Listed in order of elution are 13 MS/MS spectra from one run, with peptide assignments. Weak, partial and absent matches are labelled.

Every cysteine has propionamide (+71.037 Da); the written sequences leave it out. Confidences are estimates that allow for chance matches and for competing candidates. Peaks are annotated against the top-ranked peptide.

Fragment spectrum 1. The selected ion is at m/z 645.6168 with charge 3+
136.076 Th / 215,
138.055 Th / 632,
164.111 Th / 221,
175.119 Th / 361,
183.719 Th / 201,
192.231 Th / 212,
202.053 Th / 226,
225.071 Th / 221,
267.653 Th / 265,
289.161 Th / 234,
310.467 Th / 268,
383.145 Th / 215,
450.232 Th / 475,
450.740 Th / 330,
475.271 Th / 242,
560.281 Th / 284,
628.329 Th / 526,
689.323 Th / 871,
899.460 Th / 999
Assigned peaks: 175.119 -> y1, 560.281 -> y5, 689.323 -> y6, 899.460 -> y8, 450.232 -> y8++
Hits:
1. AM[Oxidation]DDKSENEPIENEAAR - good
Modifications: oxidation on M2 | Precursor error: -2.0 ppm | Matched intensity: 43% | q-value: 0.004 | Order not fixed by the main ion series: A1-E9, P10-I11, N13-A16

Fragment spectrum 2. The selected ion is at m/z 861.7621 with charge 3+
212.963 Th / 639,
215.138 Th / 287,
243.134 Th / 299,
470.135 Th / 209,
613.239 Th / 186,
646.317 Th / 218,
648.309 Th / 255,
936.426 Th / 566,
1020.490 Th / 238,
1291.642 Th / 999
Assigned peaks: -
Hits: not identified

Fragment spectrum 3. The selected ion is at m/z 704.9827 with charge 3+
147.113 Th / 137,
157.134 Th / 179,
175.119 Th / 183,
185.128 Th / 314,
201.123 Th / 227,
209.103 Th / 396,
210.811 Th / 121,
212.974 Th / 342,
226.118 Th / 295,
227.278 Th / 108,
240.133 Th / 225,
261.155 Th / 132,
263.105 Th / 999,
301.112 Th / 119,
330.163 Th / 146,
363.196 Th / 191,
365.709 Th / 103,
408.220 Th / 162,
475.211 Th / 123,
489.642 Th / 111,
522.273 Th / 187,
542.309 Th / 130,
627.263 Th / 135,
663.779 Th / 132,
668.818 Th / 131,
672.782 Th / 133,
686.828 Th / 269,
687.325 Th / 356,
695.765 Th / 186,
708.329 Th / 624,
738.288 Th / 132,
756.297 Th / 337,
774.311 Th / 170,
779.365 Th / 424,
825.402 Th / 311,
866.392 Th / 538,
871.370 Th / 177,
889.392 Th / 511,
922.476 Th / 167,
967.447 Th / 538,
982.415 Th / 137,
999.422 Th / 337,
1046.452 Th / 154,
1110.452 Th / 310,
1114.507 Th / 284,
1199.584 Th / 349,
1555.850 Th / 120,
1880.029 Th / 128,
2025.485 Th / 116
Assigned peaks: 147.113 -> y1, 261.155 -> y2, 408.220 -> y3, 522.273 -> y4, 708.329 -> y6, 779.365 -> y7, 866.392 -> y8, 967.447 -> y9, 1114.507 -> y10, 774.311 -> b6, 871.370 -> b7, 999.422 -> b8, 240.133 -> b2-H2O, 627.263 -> b5-H2O, 756.297 -> b6-H2O, 301.112 -> int(GEN)
Hits:
1. EKE[Methyl]EDEPQFTSAGENFNK - tentative
2. EKEE[Methyl]DEPQFTSAGENFNK - tentative
3. EKEEDE[Methyl]PQFTSAGENFNK - speculative
Protein match: Cytosol aminopeptidase (LAP3, P00727)

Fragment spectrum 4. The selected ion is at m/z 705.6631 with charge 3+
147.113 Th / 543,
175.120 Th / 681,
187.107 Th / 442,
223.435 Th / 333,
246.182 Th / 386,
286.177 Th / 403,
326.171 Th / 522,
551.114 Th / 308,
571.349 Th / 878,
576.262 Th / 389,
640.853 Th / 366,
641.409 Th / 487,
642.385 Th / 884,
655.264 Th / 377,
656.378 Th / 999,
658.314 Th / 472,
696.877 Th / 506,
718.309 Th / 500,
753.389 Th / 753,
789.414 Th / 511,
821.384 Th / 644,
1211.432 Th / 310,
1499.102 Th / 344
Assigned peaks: 147.113 -> y1, 246.182 -> y2, 571.349 -> y5, 286.177 -> y5++, 642.385 -> y6, 789.414 -> y7, 658.314 -> b7, 821.384 -> b8, 326.171 -> int(PVE)
Hits:
1. KTANDAGYFDNEM[Oxidation]APVEVK - good
Modifications: oxidation on M13 | Precursor error: +2.3 ppm | Matched intensity: 44% | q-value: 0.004 | Protein match: 3-ketoacyl-CoA thiolase, mitochondrial (ACAA2, Q3T0R7) | Order not fixed by the main ion series: K1-G7, F9-E12, P15-E17

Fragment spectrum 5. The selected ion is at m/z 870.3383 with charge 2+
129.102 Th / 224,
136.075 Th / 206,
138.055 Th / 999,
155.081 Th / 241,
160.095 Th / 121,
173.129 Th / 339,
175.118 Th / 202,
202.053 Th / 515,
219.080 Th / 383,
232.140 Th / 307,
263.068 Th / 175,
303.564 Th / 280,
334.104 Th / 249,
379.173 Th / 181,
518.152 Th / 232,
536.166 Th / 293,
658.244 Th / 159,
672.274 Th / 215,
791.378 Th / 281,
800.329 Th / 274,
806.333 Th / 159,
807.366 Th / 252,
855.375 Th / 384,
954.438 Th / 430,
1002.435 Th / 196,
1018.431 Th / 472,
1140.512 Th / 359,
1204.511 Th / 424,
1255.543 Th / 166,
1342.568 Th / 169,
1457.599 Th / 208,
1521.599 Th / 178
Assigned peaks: 175.118 -> y1, 232.140 -> y2, 672.274 -> y5, 800.329 -> y6, 1018.431 -> y8, 1204.511 -> y9, 1521.599 -> y12, 219.080 -> b2, 334.104 -> b3, 536.166 -> b5, 155.081 -> b2-CH4SO, 518.152 -> b5-H2O, 658.244 -> b6-CH4SO, 136.075 -> Imm-Y
Hits:
1. AM[Oxidation]DSDWFAQNYM[Dioxidation]GR - good
Modifications: oxidation on M2 and dioxidation on M12 | Precursor error: -5.5 ppm | Matched intensity: 41% | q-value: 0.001 | Protein match: Trifunctional enzyme subunit beta, mitochondrial (HADHB, O46629) | Order not fixed by the main ion series: A1-M2, S4-D5, F7-A8, N10-M12

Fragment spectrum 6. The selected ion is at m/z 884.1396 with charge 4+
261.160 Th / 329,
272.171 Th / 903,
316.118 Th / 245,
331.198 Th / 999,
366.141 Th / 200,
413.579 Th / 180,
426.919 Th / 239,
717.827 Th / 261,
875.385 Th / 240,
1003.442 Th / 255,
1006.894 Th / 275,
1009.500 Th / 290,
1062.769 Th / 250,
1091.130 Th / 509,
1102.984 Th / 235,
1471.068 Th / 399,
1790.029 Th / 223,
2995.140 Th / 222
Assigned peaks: 331.198 -> y3, 1009.500 -> y8, 1102.984 -> y19++, 261.160 -> b2
Hits:
1. IFSGGDQSFSHYSNPQNCGPPDDFRYPDPSK isolated at M+3 - tentative

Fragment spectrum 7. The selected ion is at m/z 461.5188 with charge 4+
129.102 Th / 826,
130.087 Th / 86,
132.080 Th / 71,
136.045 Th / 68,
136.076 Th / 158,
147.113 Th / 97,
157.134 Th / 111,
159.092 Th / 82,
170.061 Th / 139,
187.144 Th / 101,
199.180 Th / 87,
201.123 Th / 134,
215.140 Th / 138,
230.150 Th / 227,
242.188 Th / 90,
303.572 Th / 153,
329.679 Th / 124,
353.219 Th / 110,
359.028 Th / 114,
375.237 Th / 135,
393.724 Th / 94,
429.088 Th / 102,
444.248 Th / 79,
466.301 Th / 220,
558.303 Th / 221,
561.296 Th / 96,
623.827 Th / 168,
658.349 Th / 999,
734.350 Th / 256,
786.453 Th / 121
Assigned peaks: 375.237 -> y3, 561.296 -> y5, 658.349 -> y6, 329.679 -> y6++, 786.453 -> y7, 393.724 -> y7++, 444.248 -> y8++, 558.303 -> y10++, 623.827 -> y11++, 242.188 -> b2
Hits:
1. LKLLQMDLTKPADISR isolated at M+1 - firm
Modifications: none | Matched intensity: 39% | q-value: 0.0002 | Protein match: 11-beta-hydroxysteroid dehydrogenase type 2 (HSD11B2, F1N3U0) | Order not fixed by the main ion series: L1-K2, L3-Q5, D7-L8, A12-D13, I14-R16

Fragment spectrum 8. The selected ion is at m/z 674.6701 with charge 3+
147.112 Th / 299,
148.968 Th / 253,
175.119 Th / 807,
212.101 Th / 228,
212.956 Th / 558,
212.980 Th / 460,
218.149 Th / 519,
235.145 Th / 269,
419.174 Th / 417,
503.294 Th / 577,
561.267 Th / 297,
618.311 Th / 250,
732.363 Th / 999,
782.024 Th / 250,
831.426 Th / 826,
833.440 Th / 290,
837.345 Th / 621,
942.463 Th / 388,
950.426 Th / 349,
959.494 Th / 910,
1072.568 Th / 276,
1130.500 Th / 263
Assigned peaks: 175.119 -> y1, 503.294 -> y4, 732.363 -> y6, 831.426 -> y7, 959.494 -> y8, 1072.568 -> y9, 561.267 -> b4, 837.345 -> b6, 950.426 -> b7, 942.463 -> y8-NH3
Hits:
1. IW[Dioxidation]TQEM[Oxidation]LLQVNDQSLR - good
Modifications: dioxidation on W2 and oxidation on M6 | Precursor error: -0.2 ppm | Matched intensity: 60% | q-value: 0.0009 | Protein match: Epidermal growth factor receptor kinase substrate 8-like protein 2 (EPS8L2, G5E5T1) | Order not fixed by the main ion series: I1-Q4, E5-M6, N11-D12, Q13-L15

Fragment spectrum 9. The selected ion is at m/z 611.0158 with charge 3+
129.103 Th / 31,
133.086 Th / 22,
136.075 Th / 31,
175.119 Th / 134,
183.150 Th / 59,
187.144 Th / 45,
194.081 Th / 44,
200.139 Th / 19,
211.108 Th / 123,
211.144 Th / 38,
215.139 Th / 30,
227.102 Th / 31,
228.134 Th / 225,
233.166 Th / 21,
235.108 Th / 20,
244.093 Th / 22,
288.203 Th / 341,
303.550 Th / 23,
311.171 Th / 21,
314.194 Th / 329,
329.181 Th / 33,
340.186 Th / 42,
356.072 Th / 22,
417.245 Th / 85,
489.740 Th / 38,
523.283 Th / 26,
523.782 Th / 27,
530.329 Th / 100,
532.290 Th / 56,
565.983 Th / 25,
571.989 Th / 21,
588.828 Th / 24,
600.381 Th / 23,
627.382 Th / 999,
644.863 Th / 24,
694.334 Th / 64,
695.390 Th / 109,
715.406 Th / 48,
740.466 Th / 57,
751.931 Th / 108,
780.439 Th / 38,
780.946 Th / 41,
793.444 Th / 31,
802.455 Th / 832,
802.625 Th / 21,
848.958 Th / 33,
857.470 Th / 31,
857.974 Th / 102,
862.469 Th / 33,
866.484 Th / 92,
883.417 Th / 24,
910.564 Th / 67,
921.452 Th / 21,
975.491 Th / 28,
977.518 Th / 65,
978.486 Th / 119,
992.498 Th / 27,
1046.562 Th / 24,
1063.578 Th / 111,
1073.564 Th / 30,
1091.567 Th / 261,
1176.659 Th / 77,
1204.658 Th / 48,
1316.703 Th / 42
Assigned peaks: 175.119 -> y1, 288.203 -> y2, 417.245 -> y3, 530.329 -> y4, 627.382 -> y5, 314.194 -> y5++, 740.466 -> y6, 910.564 -> y8, 644.863 -> y11++, 695.390 -> y12++, 751.931 -> y13++, 802.455 -> y14++, 866.484 -> y15++, 228.134 -> b2, 329.181 -> b3, 978.486 -> b9, 1091.567 -> b10, 1204.658 -> b11, 793.444 -> y14-H2O++, 857.974 -> y15-NH3++, 211.108 -> b2-NH3, 311.171 -> b3-H2O, 1073.564 -> b10-H2O, 200.139 -> a2, 1063.578 -> a10, 1176.659 -> a11, 183.150 -> int(IP-CO), 187.144 -> int(TL-CO), 211.144 -> int(IP), 215.139 -> int(TL), 340.186 -> int(PLE)
Hits:
1. VQTLTLQDGLIPLEIR with a sodium ion in place of a proton (+21.982 Da) (unlocalised) - good
Protein match: Methanethiol oxidase (SELENBP1, Q2KJ32)

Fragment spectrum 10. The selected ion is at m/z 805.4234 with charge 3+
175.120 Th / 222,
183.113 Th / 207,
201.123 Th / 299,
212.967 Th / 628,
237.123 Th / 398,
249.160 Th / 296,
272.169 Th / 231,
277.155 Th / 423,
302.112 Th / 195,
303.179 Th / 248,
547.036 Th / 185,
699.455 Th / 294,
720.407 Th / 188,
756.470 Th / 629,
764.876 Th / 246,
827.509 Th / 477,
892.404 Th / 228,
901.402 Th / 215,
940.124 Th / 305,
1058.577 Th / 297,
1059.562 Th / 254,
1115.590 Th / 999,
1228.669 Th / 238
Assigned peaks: 175.120 -> y1, 303.179 -> y3, 699.455 -> y7, 756.470 -> y8, 827.509 -> y9, 1058.577 -> y11, 1115.590 -> y12, 1228.669 -> y13, 892.404 -> b8-NH3, 249.160 -> int(YL-CO), 277.155 -> int(YL)
Hits:
1. EKPDDPLNYLIGGCAGGLILGAR isolated at M+1 - good
Modifications: only the fixed ones | Matched intensity: 56% | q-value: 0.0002 | Protein match: NADH dehydrogenase [ubiquinone] 1 alpha subcomplex subunit 11 (NDUFA11, Q8HXG6) | Order not fixed by the main ion series: E1-L10, G13-C14, G17-L20, G21-A22

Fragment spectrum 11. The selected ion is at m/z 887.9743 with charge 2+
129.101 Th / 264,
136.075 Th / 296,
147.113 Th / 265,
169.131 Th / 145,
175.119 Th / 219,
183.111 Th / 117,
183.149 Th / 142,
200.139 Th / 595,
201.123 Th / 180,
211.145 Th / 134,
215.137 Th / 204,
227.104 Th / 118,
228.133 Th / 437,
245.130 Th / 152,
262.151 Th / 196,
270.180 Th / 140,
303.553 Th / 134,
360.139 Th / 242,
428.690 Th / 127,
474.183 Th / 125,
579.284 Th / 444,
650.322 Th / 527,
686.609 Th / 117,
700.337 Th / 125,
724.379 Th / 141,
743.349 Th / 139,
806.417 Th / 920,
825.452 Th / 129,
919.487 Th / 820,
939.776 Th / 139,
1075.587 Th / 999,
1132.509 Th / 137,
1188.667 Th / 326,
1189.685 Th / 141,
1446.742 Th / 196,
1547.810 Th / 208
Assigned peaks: -
Hits: no reliable match

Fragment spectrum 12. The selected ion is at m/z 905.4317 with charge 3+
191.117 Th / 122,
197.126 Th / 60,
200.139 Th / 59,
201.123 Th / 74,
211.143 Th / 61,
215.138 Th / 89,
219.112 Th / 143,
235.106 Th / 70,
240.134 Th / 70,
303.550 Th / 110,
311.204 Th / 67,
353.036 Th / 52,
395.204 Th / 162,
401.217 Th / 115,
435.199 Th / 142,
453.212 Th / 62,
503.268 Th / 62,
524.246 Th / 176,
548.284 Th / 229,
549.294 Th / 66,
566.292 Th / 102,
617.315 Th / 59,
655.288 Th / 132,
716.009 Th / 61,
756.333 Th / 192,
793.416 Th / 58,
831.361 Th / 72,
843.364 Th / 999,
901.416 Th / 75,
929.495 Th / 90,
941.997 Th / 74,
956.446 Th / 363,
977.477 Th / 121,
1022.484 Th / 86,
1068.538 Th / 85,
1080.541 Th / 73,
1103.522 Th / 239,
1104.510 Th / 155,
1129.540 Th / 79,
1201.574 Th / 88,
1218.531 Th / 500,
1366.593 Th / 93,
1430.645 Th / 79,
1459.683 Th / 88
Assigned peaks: 395.204 -> y3, 524.246 -> y4, 655.288 -> y5, 756.333 -> y6, 843.364 -> y7, 956.446 -> y8, 1103.522 -> y9, 1218.531 -> y10, 219.112 -> b2, 453.212 -> b4, 566.292 -> b5, 435.199 -> b4-H2O, 548.284 -> b5-H2O, 191.117 -> a2, 197.126 -> int(LT-H2O), 201.123 -> int(SI), 215.138 -> int(LT), 235.106 -> int(FS)
Hits:
1. AFFSILTTNTDGNIDFISTMEGYR isolated at M+1 - good
Modifications: none | Matched intensity: 65% | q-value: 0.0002 | Protein match: Gamma-glutamyl hydrolase (GGH, A7YWG4) | Order not fixed by the main ion series: A1-F2, F3-S4, L6-I14, G22-R24

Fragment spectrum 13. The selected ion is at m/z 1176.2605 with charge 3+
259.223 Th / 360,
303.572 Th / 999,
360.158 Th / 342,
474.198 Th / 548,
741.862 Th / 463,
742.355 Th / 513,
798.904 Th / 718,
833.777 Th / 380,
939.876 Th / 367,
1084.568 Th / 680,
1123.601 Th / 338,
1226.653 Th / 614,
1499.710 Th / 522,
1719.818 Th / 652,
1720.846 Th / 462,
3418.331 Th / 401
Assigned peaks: 1084.568 -> y9, 1226.653 -> y11, 1499.710 -> y14, 1719.818 -> y16, 360.158 -> b3, 474.198 -> b4, 741.862 -> b13++
Hits:
1. DPFNPFELTNHAVLLVGYGTDAASGLDYW[Trp->Kynurenin]IVK - speculative

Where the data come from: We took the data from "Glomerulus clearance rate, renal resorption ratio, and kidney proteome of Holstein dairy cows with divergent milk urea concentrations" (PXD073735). Organism: Bos taurus. The enzyme used for digestion was trypsin. The experiment used Q Exactive HF as its mass spectrometer.